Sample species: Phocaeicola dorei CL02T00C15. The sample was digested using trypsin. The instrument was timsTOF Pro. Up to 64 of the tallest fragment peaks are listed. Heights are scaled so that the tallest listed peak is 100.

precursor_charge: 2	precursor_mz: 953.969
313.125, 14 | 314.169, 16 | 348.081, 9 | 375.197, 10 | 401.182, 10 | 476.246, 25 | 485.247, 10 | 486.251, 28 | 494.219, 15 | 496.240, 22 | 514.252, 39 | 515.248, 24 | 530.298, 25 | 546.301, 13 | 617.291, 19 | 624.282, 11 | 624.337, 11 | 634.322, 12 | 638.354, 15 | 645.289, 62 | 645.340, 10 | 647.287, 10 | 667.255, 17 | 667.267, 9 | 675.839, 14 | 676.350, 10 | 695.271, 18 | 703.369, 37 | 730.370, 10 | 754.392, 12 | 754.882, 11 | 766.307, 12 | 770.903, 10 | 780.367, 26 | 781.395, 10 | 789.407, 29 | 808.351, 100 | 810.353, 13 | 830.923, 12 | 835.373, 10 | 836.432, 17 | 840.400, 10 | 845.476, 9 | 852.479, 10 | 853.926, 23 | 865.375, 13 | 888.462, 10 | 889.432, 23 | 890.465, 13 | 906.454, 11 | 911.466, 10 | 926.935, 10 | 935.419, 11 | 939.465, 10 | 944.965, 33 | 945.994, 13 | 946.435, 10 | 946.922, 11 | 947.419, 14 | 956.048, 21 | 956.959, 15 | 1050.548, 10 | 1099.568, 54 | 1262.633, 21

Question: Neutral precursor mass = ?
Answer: Evaluating 2 × (m/z − 1.00728) gives 1905.923 Da.

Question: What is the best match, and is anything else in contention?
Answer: EAEALMYPLGEGGITAER
Conf.: firm
Could also be: none in contention

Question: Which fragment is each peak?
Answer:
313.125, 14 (?) | 314.169, 16 (internal EAL) | 348.081, 9 (?) | 375.197, 10 (y3) | 401.182, 10 (?) | 476.246, 25 (y4) | 485.247, 10 (?) | 486.251, 28 (a5) | 494.219, 15 (?) | 496.240, 22 (b5-H2O) | 514.252, 39 (b5) | 515.248, 24 (?) | 530.298, 25 (?) | 546.301, 13 (?) | 617.291, 19 (a6) | 624.282, 11 (?) | 624.337, 11 (?) | 634.322, 12 (?) | 638.354, 15 (?) | 645.289, 62 (b6) | 645.340, 10 (?) | 647.287, 10 (?) | 667.255, 17 (?) | 667.267, 9 (?) | 675.839, 14 (?) | 676.350, 10 (?) | 695.271, 18 (?) | 703.369, 37 (y7) | 730.370, 10 (?) | 754.392, 12 (?) | 754.882, 11 (?) | 766.307, 12 (?) | 770.903, 10 (?) | 780.367, 26 (?) | 781.395, 10 (?) | 789.407, 29 (y15 2+) | 808.351, 100 (b7) | 810.353, 13 (?) | 830.923, 12 (?) | 835.373, 10 (?) | 836.432, 17 (?) | 840.400, 10 (?) | 845.476, 9 (?) | 852.479, 10 (?) | 853.926, 23 (y16 2+) | 865.375, 13 (?) | 888.462, 10 (?) | 889.432, 23 (y9) | 890.465, 13 (?) | 906.454, 11 (?) | 911.466, 10 (?) | 926.935, 10 (?) | 935.419, 11 (?) | 939.465, 10 (?) | 944.965, 33 (precursor-H2O 2+) | 945.994, 13 (?) | 946.435, 10 (?) | 946.922, 11 (?) | 947.419, 14 (?) | 956.048, 21 (?) | 956.959, 15 (?) | 1050.548, 10 (?) | 1099.568, 54 (y11) | 1262.633, 21 (y12)

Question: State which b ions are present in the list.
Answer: b5, b6 and b7.